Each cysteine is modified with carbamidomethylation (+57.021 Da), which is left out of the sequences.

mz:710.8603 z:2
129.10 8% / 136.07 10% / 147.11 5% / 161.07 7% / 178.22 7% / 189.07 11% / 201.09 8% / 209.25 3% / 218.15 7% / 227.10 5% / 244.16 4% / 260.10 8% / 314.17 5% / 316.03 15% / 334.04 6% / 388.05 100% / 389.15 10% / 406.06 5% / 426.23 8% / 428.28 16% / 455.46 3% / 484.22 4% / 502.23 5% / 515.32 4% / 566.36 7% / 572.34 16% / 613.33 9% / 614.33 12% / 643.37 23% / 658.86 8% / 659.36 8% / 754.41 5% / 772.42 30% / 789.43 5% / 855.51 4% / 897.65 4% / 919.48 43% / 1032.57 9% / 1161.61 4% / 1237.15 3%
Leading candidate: GMAELFEAGSPLAK 99%
Formula: C63H101N15O20S | Calculated monoisotopic mass: 1419.7068 Da | Mass error: -0.5 ppm | Protein: Cell division protein SepF (sepF, A0R008) | Protein positions: 112-125 | Precursor neutral mass: 1419.706 Da | Residues the ladder does not order: G1-M2, P11-L12
Matched peaks: 129.10 y1-H2O, 147.11 y1, 161.07 a2, 189.07 b2, 201.09 int AE, 218.15 y2, 260.10 b3, 314.17 int AEL, 389.15 b4, 428.28 y4, 484.22 b5-H2O, 502.23 b5, 515.32 y5, 572.34 y6, 643.37 y7, 754.41 y8-H2O, 772.42 y8, 919.48 y9, 1032.57 y10, 1161.61 y11

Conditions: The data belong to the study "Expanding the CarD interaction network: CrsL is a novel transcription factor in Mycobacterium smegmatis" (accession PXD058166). Sample source (organism): Mycolicibacterium smegmatis. Conditions of this sample: material: cells; genotype: ApeB-FLAG; treatment: anhydrotetracycline induction; dose: 10 ng/mL anhydrotetracycline; time: stationary phase (24 h); medium: Middlebrook 7H9 with 0.2% glycerol and 0.05% Tween 80; extract: anti-FLAG immunoprecipitation eluate. The protease here was trypsin. For these measurements the instrument was Orbitrap Fusion Lumos and fragmentation was done by HCD.